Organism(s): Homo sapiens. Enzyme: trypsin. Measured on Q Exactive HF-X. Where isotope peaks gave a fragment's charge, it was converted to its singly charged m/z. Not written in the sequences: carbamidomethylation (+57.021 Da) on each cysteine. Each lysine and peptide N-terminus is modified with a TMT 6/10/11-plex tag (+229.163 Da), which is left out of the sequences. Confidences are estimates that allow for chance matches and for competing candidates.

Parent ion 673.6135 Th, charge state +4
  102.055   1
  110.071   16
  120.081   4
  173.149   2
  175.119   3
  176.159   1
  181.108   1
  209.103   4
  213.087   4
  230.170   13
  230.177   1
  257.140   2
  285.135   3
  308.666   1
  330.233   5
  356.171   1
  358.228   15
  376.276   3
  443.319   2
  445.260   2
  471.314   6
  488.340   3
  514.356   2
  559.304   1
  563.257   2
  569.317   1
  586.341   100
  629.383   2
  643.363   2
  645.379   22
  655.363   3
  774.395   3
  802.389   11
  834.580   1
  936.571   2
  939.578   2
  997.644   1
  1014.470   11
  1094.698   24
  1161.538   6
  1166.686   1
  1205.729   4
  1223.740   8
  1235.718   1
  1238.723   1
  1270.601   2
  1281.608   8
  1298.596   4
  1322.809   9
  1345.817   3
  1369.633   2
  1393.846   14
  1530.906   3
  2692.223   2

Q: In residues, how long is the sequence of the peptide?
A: Length: 18 residues.

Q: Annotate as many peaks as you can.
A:
- y1+, 376.276
- y3+, 834.580
- y4+, 997.644
- y5+, 1094.698
- y6+, 1223.740
- y7+, 1322.809
- y8+, 1393.846
- y9+, 1530.906
- b2+, 445.260
- b3+, 559.304
- b6+, 802.389
- b8+, 1014.470
- b9+, 1161.538
- b10+, 1298.596
- b11+, 1369.633
- y6-H2O+, 1205.729
- a6+, 774.395
- a10+, 1270.601
- internal FHA, 356.171
- E immonium, 102.055
- H immonium, 110.071
- F immonium, 120.081
- tag ion, 230.170

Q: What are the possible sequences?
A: SQNGGEPDFHAVEPYTKK (confidence 0.99)